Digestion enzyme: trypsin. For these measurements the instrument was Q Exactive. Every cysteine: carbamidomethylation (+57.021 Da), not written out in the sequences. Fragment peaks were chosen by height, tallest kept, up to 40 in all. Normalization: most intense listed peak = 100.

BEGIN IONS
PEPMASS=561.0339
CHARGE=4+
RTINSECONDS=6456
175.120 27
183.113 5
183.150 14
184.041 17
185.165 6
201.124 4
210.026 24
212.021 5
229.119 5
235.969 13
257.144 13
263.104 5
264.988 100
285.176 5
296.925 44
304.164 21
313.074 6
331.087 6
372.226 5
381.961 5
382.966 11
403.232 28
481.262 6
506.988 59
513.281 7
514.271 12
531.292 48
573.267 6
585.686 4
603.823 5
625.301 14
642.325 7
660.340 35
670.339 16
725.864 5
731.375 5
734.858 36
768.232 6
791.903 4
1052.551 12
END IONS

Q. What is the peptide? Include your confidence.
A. FDISHNKPISAEELEQVER
P(correct): 0.99
Alternative assignments: none found

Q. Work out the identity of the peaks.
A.
175.120  y1
183.113  int(IS-H2O)
201.124  int(IS)
229.119  int(DI)
257.144  y4-H2O++
263.104  b2
304.164  y2
403.232  y3
513.281  y4-H2O
514.271  y4-NH3
531.292  y4
642.325  y5-H2O
660.340  y5
670.339  b12++
725.864  b13-H2O++
734.858  b13++
1052.551  b9

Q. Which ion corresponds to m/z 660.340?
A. Peak m/z 660.340 -> y5: the last 5 residues (EQVER), charge 1+.

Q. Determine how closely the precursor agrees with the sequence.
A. The calculated m/z comes out at 561.0341, for an error of -0.4 ppm.

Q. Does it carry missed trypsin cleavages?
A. There are none.

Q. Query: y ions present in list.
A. y1, y2, y3, y4 and y5.